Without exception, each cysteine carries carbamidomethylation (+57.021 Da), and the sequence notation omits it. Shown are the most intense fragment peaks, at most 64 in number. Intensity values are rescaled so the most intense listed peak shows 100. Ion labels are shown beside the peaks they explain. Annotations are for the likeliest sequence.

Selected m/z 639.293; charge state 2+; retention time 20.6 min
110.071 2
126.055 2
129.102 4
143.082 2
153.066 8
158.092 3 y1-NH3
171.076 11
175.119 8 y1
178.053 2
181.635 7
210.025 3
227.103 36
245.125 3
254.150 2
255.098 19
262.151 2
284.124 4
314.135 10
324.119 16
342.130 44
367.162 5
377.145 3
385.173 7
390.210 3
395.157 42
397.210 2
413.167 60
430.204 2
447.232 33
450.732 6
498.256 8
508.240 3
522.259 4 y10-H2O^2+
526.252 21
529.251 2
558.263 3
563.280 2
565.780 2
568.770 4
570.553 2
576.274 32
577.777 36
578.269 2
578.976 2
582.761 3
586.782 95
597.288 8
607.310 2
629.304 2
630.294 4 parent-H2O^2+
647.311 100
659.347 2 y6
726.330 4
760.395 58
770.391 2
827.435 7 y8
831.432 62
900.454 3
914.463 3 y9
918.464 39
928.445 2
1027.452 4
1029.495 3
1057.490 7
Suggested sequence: ESM(ox)SPANVEAAR - very likely, 90%
Elemental formula: C50H84N16O21S; Calculated monoisotopic mass: 1276.5718 Da; Bond coverage: 4 of 11; Species: Mus musculus; Stretches of unproven order: E1-M3, P5-A6, N7-A11

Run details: The sample under study is from Mus musculus. Sample details: material: keratinocytes; genotype: Cre-inducible TurboID-MAP3K1 transgenic. The digesting enzyme was trypsin. Mass spectrometer Orbitrap Eclipse, fragmentation HCD.